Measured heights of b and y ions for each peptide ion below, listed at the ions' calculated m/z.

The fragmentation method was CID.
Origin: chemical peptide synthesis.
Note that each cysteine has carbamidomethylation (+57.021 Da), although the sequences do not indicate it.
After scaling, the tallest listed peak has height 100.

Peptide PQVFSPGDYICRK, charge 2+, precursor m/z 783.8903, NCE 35
226.12   13 b2
303.21   1 y2
325.19   24 b3
456.22   1 y7^2
463.24   6 y3
472.26   12 b4
504.75   4 y8^2
548.27   3 y9^2
559.29   16 b5
576.33   4 y4
621.80   2 y10^2
656.34   2 b6
671.33   23 y11^2
710.84   11 b12^2
713.36   1 b7
735.36   4 y12^2
739.39   55 y5
828.39   26 b8
854.42   3 y6
911.44   7 y7
991.45   6 b9
1008.49   100 y8
1095.53   56 y9
1104.54   3 b10
1242.59   46 y10
1264.57   2 b11
1341.66   31 y11
1420.67   1 b12
1469.72   1 y12

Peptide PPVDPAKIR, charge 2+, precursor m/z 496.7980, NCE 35
175.12   5 y1
195.11   2 b2
244.17   3 y4^2
288.20   2 y2
292.70   4 y5^2
294.18   3 b3
350.21   4 y6^2
353.20   1 b7^2
399.75   4 y7^2
409.21   60 b4
416.30   3 y3
448.27   100 y8^2
487.34   34 y4
506.26   1 b5
577.30   1 b6
584.39   77 y5
699.41   14 y6
705.39   1 b7
798.48   9 y7
818.48   3 b8
895.54   13 y8

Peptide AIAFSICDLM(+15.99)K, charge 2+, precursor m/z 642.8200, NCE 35
185.13   5 b2
256.17   22 b3
294.15   7 y2
341.65   1 y5^2
398.19   1 y6^2
403.23   13 b4
407.23   6 y3
441.71   3 y7^2
490.27   13 b5
515.24   19 y8^2
522.26   26 y4
550.76   54 y9^2
603.35   16 b6
607.30   3 y10^2
682.29   75 y5
763.38   7 b7
795.37   44 y6
878.41   5 b8
882.41   100 y7
991.49   6 b9
1029.47   46 y8
1100.51   49 y9
1138.53   16 b10
1213.60   1 y10

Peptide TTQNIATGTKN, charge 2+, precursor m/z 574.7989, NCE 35
203.10   10 b2
261.16   21 y2
331.16   6 b3
362.20   8 y3
419.22   36 y4
445.20   12 b4
473.75   67 y9^2
508.77   10 b10^2
520.27   100 y5
524.28   13 y10^2
558.29   66 b5
591.31   88 y6
629.33   35 b6
704.39   21 y7
730.37   17 b7
787.39   2 b8
818.44   36 y8
888.44   31 b9
946.50   33 y9
1016.54   36 b10
1047.54   1 y10

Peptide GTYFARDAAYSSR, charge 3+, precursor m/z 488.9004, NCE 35
159.08   5 b2
175.10   3 y3^2
175.12   3 y1
256.63   16 y4^2
262.15   5 y2
292.15   6 y5^2
322.14   3 b3
327.66   2 y6^2
348.68   2 b6^2
349.18   33 y3
385.18   2 y7^2
441.71   20 b8^2
463.23   22 y8^2
469.21   20 b4
477.23   57 b9^2
498.75   31 y9^2
512.25   62 y4
558.76   25 b10^2
572.28   64 y10^2
583.28   27 y5
602.28   6 b11^2
645.79   3 b12^2
653.81   100 y11^2
654.32   100 y6
696.35   2 b6
704.34   1 y12^2
769.35   3 y7
811.37   2 b7
882.41   4 b8
953.45   6 b9

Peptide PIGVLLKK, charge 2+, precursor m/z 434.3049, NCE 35
147.11   6 y1
211.14   17 b2
251.19   1 y4^2
268.17   4 b3
275.21   3 y2
329.24   1 y6^2
361.25   1 b7^2
367.23   6 b4
385.78   4 y7^2
388.29   4 y3
480.32   6 b5
501.38   11 y4
593.40   13 b6
600.44   3 y5
657.47   100 y6
721.50   16 b7
770.55   13 y7

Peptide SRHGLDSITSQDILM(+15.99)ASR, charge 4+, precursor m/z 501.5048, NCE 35
167.10   1 y3^2
175.12   2 y1
184.44   1 b5^3
191.10   2 b3^2
244.14   2 b2
251.79   1 b7^3
262.15   6 y2
276.16   1 b5^2
297.16   14 y5^2
333.19   17 y3
352.18   1 b10^3
353.70   6 y6^2
377.19   3 b7^2
381.20   2 b3
394.87   5 b11^3
411.21   7 y7^2
433.73   18 b8^2
438.22   3 b4
470.90   38 b13^3
475.24   10 y8^2
480.22   57 y4
484.25   21 b9^2
508.60   6 b14^3
518.76   6 y9^2
527.77   3 b10^2
557.61   23 b15^3
569.28   5 y10^2
581.29   10 b16^3
587.29   3 y16^3
591.80   8 b11^2
593.31   58 y5
610.30   8 b17^3
625.82   5 y11^2
639.33   5 y17^3
649.31   100 b12^2
666.33   5 b6
669.34   4 y12^2
705.85   63 b13^2
706.39   63 y6
726.85   1 y13^2
753.36   1 b7
762.39   8 b14^2
783.40   1 y14^2
811.91   1 y15^2
821.42   4 y7
835.91   2 b15^2
866.45   1 b8
871.43   1 b16^2
949.48   1 y8
967.50   1 b9
1054.53   1 b10

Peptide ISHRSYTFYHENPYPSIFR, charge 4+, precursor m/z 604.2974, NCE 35
175.12   1 y1
201.12   1 b2
247.65   1 b4^2
248.80   1 b6^3
282.48   1 b7^3
291.16   1 b5^2
310.18   12 y5^2
322.19   1 y2
331.50   1 b8^3
338.18   1 b3
372.69   1 b6^2
385.86   1 b9^3
391.71   1 y6^2
420.54   1 y10^3
423.22   1 b7^2
431.54   2 b10^3
435.27   2 y3
440.24   3 y7^2
474.56   2 b11^3
474.90   2 y11^3
494.28   1 b4
496.75   1 b8^2
497.26   2 y8^2
512.57   39 b12^3
522.30   6 y4
523.92   1 y12^3
544.92   45 b13^3
561.78   2 y9^2
578.28   2 b9^2
599.28   1 b14^3
619.36   100 y5
630.31   1 y10^2
631.63   1 b15^3
646.81   2 b10^2
660.64   1 b16^3
698.33   1 b17^3
711.33   3 b11^2
711.84   3 y11^2
738.69   5 y17^3
744.38   1 b6
747.36   1 b18^3
768.35   86 b12^2
782.42   1 y6
785.38   3 y12^2
816.88   13 b13^2
835.90   1 y13^2
845.43   1 b7
879.47   2 y7
898.41   23 b14^2
917.43   1 y14^2
946.94   1 b15^2
960.95   1 y15^2
990.46   1 b16^2
992.49   1 b8
993.52   1 y8
1039.00   1 y16^2
1047.00   1 b17^2
1107.53   1 y17^2
1122.56   1 y9
1155.56   1 b9
1259.62   1 y10
1292.62   1 b10
1421.66   1 b11

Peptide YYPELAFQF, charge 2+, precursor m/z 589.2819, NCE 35
294.14   3 y2
327.13   1 b2
424.19   28 b3
441.21   79 y3
512.25   15 y4
553.23   4 b4
625.33   3 y5
666.31   13 b5
737.35   100 b6
851.43   1 y7
884.42   6 b7
1012.48   11 b8

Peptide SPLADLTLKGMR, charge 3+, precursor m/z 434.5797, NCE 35
153.58   1 y2^2
175.12   1 y1
182.09   1 y3^2
185.09   8 b2
246.14   1 y4^2
298.18   5 b3
302.68   1 y5^2
306.16   1 y2
353.21   1 y6^2
363.18   4 y3
369.21   2 b4
409.75   14 y7^2
467.26   15 y8^2
470.28   1 b9^2
484.24   3 b5
491.28   2 y4
498.79   1 b10^2
502.78   63 y9^2
559.32   100 y10^2
564.31   1 b11^2
597.32   1 b6
604.36   1 y5
607.85   4 y11^2
698.37   1 b7
705.41   1 y6
811.46   1 b8
818.49   1 y7
933.52   1 y8
939.55   1 b9
996.57   1 b10
1004.56   1 y9
1117.64   1 y10

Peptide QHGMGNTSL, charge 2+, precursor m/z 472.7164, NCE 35
219.13   40 y2
256.11   5 b5^2
266.12   5 b2
313.13   6 b6^2
320.18   10 y3
323.15   4 b3
363.65   11 b7^2
407.17   100 b8^2
408.69   12 y8^2
434.22   10 y4
491.25   3 y5
511.21   2 b5
622.29   3 y6
625.25   13 b6
679.31   4 y7
726.30   31 b7
813.33   23 b8
816.37   2 y8

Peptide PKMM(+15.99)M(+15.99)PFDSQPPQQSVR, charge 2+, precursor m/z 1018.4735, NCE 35
357.20   2 b3
361.22   4 y3
470.25   1 y8^2
489.28   4 y4
504.23   1 b4
549.23   2 b9^2
571.28   1 y10^2
613.26   1 b10^2
617.34   1 y5
651.27   6 b5
693.34   3 y12^2
710.31   1 b12^2
714.39   9 y6
748.32   3 b6
811.44   100 y7
838.37   2 b14^2
895.39   2 b7
905.90   4 y15^2
931.42   2 b16^2
939.50   8 y8
969.95   7 y16^2
1010.41   36 b8
1026.53   65 y9
1097.45   9 b9
1141.56   7 y10
1225.51   29 b10
1288.63   2 y11
1322.56   2 b11
1385.68   30 y12
1532.72   4 y13
1547.67   1 b13
1675.73   1 b14
1679.75   1 y14
1810.79   2 y15

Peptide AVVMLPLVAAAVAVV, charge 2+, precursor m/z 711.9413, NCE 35
217.15   3 y2
270.18   17 b3
288.19   12 y3
387.26   12 y4
401.22   21 b4
458.30   17 y5
514.31   100 b5
529.33   17 y6
600.37   70 y7
611.36   22 b6
699.44   4 y8
724.44   10 b7
812.52   6 y9
823.51   84 b8
894.55   21 b9
909.58   59 y10
965.59   22 b10
1022.66   27 y11
1036.62   36 b11
1135.69   68 b12
1153.70   5 y12
1206.73   41 b13
1252.77   4 y13
1305.80   9 b14